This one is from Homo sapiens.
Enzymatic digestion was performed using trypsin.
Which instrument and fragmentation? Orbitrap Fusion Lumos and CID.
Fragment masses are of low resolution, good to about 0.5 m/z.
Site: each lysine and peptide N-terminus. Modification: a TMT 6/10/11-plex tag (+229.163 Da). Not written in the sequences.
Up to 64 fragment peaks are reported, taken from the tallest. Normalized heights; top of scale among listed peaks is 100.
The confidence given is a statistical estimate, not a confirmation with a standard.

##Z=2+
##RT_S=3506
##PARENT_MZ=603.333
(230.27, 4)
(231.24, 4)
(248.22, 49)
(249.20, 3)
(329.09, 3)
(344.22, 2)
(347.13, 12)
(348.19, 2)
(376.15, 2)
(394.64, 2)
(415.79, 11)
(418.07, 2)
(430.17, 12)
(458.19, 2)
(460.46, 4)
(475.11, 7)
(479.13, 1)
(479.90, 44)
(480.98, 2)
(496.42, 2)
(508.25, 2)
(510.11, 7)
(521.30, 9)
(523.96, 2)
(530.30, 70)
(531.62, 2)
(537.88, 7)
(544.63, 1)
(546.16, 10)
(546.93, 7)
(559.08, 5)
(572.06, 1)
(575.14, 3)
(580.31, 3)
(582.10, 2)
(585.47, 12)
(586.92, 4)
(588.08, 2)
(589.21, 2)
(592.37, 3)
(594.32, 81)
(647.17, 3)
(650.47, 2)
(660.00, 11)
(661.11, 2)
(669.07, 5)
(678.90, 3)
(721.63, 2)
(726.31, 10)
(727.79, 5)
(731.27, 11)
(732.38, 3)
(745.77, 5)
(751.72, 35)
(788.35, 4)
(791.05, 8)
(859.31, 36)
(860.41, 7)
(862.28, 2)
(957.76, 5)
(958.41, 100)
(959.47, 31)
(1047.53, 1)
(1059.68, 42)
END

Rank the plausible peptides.
DLTTAGAVTQ (0.99)

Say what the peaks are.
248.22 y2, 329.09 y3-H2O, 347.13 y3, 418.07 y4, 430.17 a2, 475.11 y5, 546.16 y6, 559.08 b3, 594.32 parent-H2O^2, 647.17 y7, 660.00 b4, 661.11 b4 isotope, 731.27 b5, 732.38 b5 isotope, 788.35 b6, 859.31 b7, 860.41 b7 isotope, 958.41 b8, 959.47 b8 isotope, 1059.68 b9

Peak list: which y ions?
y2, y3, y4, y5, y6 and y7.

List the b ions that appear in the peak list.
b3, b4, b5, b6, b7, b8 and b9.

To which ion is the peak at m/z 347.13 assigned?
Assignment for m/z 347.13: y3, i.e. the last 3 residues (VTQ), charge 1+.

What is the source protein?
Large ribosomal subunit protein eL20 (RPL18A, Q02543), residues 99 to 108.